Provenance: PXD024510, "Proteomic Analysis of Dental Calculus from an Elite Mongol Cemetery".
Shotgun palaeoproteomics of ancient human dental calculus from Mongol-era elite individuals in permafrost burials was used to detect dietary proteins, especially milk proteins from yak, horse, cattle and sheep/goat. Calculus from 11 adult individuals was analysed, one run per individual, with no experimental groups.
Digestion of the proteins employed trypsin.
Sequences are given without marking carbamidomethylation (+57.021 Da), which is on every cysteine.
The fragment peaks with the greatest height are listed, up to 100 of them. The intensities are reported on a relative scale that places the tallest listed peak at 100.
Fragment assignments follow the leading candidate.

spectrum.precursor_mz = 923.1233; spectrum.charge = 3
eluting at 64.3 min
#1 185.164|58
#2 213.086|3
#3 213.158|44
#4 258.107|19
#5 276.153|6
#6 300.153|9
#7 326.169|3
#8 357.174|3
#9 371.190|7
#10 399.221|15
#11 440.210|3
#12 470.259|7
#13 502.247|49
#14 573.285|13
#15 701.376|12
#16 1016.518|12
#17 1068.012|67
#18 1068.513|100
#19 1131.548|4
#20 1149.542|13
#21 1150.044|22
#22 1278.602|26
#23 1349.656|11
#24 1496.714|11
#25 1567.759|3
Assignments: y19^2 13C (1068.513) | y19^2 (1068.012) | a2 (185.164) | y4 (502.247) | b2 (213.158) | y11 (1278.602) | y20^2 13C (1150.044) | internal-ADA (258.107) | b4 (399.221) | y20^2 (1149.542) | y5 (573.285) | y6 (701.376) | y9 (1016.518) | y13 (1496.714) | y12 (1349.656) | internal-LAD (300.153) | internal-LADA (371.190) | b5 (470.259) | y2 (276.153) | y10 (1131.548) | y14 (1567.759) | internal-PD (213.086) | internal-PDLN (440.210) | internal-PDL (326.169)
Call: VLADAYPDLNQAFAFDSIDKAPEEK
Certainty: 99%
Lower-ranked matches: none close
Formula: C125H187N29O42 | Calculated mass: 2766.3388 Da | Precursor error: +3.3 ppm | Intensity explained: 99% | Bonds covered: 14 of 24 | Observed mass: 2766.348 Da